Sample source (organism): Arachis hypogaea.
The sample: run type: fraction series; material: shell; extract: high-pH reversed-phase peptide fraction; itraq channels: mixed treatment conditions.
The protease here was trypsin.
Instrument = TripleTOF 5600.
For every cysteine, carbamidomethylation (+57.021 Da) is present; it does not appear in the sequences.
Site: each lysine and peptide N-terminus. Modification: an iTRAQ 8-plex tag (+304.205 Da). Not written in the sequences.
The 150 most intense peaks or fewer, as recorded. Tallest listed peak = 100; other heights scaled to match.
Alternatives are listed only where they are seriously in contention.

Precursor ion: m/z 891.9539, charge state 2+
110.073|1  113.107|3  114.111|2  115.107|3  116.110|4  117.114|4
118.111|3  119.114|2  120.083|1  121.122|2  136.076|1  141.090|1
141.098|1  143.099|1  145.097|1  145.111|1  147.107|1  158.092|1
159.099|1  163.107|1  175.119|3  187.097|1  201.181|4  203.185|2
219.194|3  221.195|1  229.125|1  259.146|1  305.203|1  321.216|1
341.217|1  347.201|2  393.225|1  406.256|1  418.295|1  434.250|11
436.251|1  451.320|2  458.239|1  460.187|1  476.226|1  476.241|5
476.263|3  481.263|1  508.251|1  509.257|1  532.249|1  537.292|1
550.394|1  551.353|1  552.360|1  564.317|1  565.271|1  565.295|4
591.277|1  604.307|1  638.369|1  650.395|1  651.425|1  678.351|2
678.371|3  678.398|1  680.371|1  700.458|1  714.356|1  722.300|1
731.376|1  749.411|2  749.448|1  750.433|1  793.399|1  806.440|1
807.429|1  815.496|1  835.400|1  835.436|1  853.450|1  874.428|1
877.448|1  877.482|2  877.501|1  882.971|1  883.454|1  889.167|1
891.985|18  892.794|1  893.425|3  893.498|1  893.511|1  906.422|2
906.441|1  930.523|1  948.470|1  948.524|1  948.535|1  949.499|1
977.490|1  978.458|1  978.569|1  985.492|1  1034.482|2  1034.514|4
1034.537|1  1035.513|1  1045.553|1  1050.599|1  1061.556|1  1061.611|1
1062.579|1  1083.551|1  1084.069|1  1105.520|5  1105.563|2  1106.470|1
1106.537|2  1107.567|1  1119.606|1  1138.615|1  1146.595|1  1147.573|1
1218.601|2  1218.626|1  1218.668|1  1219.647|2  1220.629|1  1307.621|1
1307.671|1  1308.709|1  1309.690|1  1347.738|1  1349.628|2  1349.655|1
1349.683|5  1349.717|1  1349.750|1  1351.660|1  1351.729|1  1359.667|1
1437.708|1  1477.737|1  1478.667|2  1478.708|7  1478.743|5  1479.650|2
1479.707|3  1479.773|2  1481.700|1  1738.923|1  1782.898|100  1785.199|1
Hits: {"EMLAGAALMDEATR": "99%"}
Molecular formula: C67[13C]7H127N20[15N]O25S2
Theoretical neutral mass: 1781.8959 Da
Precursor mass error: -1.5 ppm
Explained intensity: 55%
Bond coverage: 12 of 13
Residues the ladder does not order: A12-T13
Assigned peaks: 175.119 -> y1, 347.201 -> y3, 476.241 -> y4, 591.277 -> y5, 722.300 -> y6, 835.400 -> y7, 906.441 -> y8, 1034.482 -> y10, 1105.520 -> y11, 1218.601 -> y12, 1349.655 -> y13, 434.250 -> b1, 565.295 -> b2, 678.371 -> b3, 749.411 -> b4, 806.440 -> b5, 877.482 -> b6, 948.524 -> b7, 1061.611 -> b8, 1307.671 -> b10, 158.092 -> y1-NH3, 458.239 -> y4-H2O, 406.256 -> a1, 537.292 -> a2, 650.395 -> a3, 883.454 -> prec-NH3++, 1782.898 -> prec, 113.107 -> reporter, 114.111 -> reporter, 115.107 -> reporter, 116.110 -> reporter, 117.114 -> reporter, 118.111 -> reporter, 119.114 -> reporter, 121.122 -> reporter